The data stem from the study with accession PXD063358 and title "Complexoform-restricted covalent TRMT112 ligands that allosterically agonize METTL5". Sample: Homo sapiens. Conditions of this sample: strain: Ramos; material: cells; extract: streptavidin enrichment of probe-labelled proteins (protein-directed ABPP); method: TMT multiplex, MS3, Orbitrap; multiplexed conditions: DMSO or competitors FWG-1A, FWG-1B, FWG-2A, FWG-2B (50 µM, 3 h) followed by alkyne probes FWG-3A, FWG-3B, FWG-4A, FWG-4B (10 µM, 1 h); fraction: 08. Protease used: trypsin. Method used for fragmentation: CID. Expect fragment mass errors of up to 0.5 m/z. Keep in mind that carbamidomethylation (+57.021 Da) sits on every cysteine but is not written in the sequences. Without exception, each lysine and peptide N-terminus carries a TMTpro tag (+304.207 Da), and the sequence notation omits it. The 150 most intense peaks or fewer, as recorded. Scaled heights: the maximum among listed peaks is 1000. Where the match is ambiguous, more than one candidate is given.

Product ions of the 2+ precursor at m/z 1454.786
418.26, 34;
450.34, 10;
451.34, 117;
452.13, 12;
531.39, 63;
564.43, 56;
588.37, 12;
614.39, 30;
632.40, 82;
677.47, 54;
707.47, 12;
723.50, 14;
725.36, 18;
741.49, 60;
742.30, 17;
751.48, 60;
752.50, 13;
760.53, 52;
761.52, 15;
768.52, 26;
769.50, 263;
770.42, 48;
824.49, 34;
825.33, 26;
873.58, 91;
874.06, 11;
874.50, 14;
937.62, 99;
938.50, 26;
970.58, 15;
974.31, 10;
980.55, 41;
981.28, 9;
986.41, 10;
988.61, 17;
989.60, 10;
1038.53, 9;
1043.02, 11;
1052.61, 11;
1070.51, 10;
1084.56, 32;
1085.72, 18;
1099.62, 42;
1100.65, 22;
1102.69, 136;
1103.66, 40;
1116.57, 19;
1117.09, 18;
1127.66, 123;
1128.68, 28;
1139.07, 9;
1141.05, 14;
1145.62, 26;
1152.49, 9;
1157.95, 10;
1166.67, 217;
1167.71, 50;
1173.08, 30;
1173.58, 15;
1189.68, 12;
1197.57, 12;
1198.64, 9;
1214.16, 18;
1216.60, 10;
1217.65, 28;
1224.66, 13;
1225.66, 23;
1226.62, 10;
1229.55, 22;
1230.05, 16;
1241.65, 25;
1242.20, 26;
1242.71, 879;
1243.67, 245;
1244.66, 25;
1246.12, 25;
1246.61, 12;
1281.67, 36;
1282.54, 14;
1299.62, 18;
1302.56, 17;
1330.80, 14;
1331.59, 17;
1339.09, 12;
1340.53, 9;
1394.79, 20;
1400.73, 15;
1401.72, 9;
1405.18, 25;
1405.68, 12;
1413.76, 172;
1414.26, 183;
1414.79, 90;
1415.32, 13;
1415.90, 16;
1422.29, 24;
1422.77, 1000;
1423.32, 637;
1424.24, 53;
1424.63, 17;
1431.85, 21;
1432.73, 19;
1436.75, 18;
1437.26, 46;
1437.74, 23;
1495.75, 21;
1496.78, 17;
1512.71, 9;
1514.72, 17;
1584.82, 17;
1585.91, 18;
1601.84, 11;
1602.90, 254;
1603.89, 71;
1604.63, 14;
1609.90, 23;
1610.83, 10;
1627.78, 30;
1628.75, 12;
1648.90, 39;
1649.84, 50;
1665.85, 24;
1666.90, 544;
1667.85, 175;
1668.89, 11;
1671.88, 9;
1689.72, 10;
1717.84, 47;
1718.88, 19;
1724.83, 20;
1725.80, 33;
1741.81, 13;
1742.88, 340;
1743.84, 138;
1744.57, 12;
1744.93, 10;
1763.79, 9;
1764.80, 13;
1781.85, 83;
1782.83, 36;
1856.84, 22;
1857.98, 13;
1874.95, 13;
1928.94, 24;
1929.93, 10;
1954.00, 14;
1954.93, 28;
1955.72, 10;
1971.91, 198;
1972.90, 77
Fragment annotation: 451.34 -> y_1 | 564.43 -> y_2 | 677.47 -> y_3 | 824.49 -> y_4 | 937.62 -> y_5 | 1166.67 -> y_7 | 1394.79 -> y_9 | 1495.75 -> y_10 | 1666.90 -> y_12 | 1781.85 -> y_13 | 1928.94 -> y_14 | 1246.12 -> y_19++ | 418.26 -> b_1 | 531.39 -> b_2 | 632.40 -> b_3 | 769.50 -> b_4 | 980.55 -> b_6 | 1127.66 -> b_7 | 1242.71 -> b_8 | 1413.76 -> b_10 | 1627.78 -> b_12 | 1742.88 -> b_13 | 1856.84 -> b_14 | 1971.91 -> b_15 | 1648.90 -> y_12-H2O | 1649.84 -> y_12-NH3 | 614.39 -> b_3-H2O | 751.48 -> b_4-H2O | 1225.66 -> b_8-NH3 | 1725.80 -> b_13-NH3 | 1954.93 -> b_15-NH3 | 741.49 -> a_4 | 1099.62 -> a_7 | 752.50 -> b_4-H2O isotope | 770.42 -> b_4 isotope | 938.50 -> y_5 isotope | 1128.68 -> b_7 isotope | 1167.71 -> y_7 isotope | 1226.62 -> b_8-NH3 isotope | 1243.67 -> b_8 isotope | 1628.75 -> b_12 isotope | 1667.85 -> y_12 isotope | 1743.84 -> b_13 isotope | 1782.83 -> y_13 isotope | 1857.98 -> b_14 isotope | 1929.93 -> y_14 isotope | 1972.90 -> b_15 isotope
Peptide call: IITHPNFN[Deamidated]GNTLDNDIM[Oxidation]LIK (0.99)
Modifications: deamidation on N8 and oxidation on M17
Theoretical neutral mass: 2907.5661 Da
Bonds covered: 17 of 19
Observed mass: 2907.557 Da
Residues whose order the peaks leave open: P5-N6, G9-N10